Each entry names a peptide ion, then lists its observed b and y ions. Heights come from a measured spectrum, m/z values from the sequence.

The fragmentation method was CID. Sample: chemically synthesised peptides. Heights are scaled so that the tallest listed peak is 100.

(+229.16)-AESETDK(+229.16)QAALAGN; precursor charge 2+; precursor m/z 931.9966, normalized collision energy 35
301.207 1 b1
430.250 6 b2
516.278 1 y6
517.282 2 b3
558.814 1 y9^2+
610.332 6 b7^2+
646.325 8 b4
673.859 3 y11^2+
674.361 20 b8^2+
709.880 34 b9^2+
745.399 77 b10^2+
747.372 4 b5
801.941 100 b11^2+
837.459 60 b12^2+
862.399 50 b6
865.970 44 b13^2+
1001.594 22 y8
1116.621 1 y9
1217.669 3 y10
1219.657 2 b7
1346.711 1 y11
1347.716 3 b8
1418.753 2 b9
1433.743 3 y12
1489.790 2 b10

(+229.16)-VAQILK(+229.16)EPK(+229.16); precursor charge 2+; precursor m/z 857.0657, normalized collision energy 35
329.239 11 b1
376.276 18 y1
400.276 11 b2
473.328 87 y2
480.318 7 y4^2+
528.334 34 b3
536.860 4 y5^2+
556.384 7 b6^2+
593.402 6 y6^2+
602.371 17 y3
620.905 20 b7^2+
641.418 34 b4
657.431 22 y7^2+
669.431 6 b8^2+
692.950 33 y8^2+
754.502 23 b5
959.629 33 y4
1072.713 39 y5
1111.760 34 b6
1185.797 18 y6
1240.803 100 b7
1313.856 9 y7
1337.856 4 b8
1384.893 21 y8

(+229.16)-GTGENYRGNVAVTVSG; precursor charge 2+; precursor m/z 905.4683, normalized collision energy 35
388.239 2 b2
445.261 4 b3
462.256 1 y5
532.770 1 b8^2+
533.293 1 y6
561.799 1 y11^2+
574.303 8 b4
589.791 3 b9^2+
632.361 3 y7
639.325 15 b10^2+
674.844 35 b11^2+
683.341 4 y13^2+
688.346 13 b5
711.852 2 y14^2+
724.378 49 b12^2+
746.404 2 y8
762.376 10 y15^2+
774.902 100 b13^2+
803.426 18 y9
824.436 65 b14^2+
851.410 11 b6
867.952 66 b15^2+
959.527 2 y10
1007.511 4 b7
1064.532 1 b8
1122.590 2 y11
1178.575 2 b9
1236.633 6 y12
1277.644 3 b10
1348.681 5 b11
1422.697 3 y14
1447.749 6 b12
1523.745 2 y15
1548.797 2 b13